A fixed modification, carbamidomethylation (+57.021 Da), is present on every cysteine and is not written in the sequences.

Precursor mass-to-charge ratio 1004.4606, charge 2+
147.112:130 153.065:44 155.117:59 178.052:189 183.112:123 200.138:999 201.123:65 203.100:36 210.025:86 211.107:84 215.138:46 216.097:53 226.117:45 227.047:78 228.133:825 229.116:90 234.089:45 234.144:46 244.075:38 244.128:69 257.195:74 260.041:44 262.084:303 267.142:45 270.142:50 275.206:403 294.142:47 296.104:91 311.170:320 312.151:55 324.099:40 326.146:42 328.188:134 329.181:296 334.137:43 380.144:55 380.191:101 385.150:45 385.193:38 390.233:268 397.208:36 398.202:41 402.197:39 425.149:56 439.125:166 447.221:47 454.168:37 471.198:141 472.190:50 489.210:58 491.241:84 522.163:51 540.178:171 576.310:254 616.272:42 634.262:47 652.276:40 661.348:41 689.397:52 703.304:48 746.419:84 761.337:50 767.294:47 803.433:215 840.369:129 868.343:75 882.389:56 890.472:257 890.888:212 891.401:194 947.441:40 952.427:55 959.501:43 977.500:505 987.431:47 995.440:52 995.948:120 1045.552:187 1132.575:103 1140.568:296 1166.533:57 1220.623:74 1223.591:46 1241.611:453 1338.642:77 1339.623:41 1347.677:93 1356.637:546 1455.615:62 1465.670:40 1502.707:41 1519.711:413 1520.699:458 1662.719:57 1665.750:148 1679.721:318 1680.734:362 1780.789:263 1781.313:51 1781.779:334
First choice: NLTCYDTYSSGGLWDKK (0.99)
Molecular formula: C88H130N22O30S | Share of listed intensity explained: 78% | Backbone bonds with an ion: 16 of 16 | From protein: Large ribosomal subunit protein uL22c (rpl22, P56795) | Species: Arabidopsis thaliana | Order taken from the database: none
Ions assigned:
200.138: a(2)
228.133: b(2)
1356.637: y(12)
977.500: y(9)
1520.699: y(13) 13C
1241.611: y(11)
1519.711: y(13)
275.206: y(2)
1680.734: y(14) 13C
1781.779: y(15) 13C
311.170: b(3)-18
1679.721: y(14)
262.084: TC internal
329.181: b(3)
1140.568: y(10)
390.233: y(3)
1780.789: y(15)
890.472: y(8)
576.310: y(4)
803.433: y(7)
890.888: y(15)^2
891.401: y(15)^2 13C
540.178: TCYD internal
439.125: CYD internal
471.198: b(4)-18
147.112: y(1)
840.369: y(14)^2
995.948: precursor-17^2
296.104: CY-28 internal
211.107: b(2)-17
746.419: y(6)
1338.642: y(12)-18
868.343: b(7)
257.195: y(2)-18
244.128: DK internal
489.210: b(4)
1662.719: y(14)-17
882.389: y(15)-17^2
425.149: TCY internal
312.151: b(3)-17
380.144: YDT internal
689.397: y(5)
995.440: precursor-18^2
472.190: b(4)-17
767.294: b(6)
634.262: b(5)-18
215.138: LT internal
1223.591: y(11)-18
234.089: TC-28 internal
959.501: y(9)-18
1339.623: y(12)-17
947.441: y(16)^2
652.276: b(5)
324.099: CY internal
244.075: TC-18 internal

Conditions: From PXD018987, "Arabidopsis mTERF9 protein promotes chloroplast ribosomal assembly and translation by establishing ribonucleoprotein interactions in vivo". Sample from Arabidopsis thaliana. The measurements were made on Q Exactive.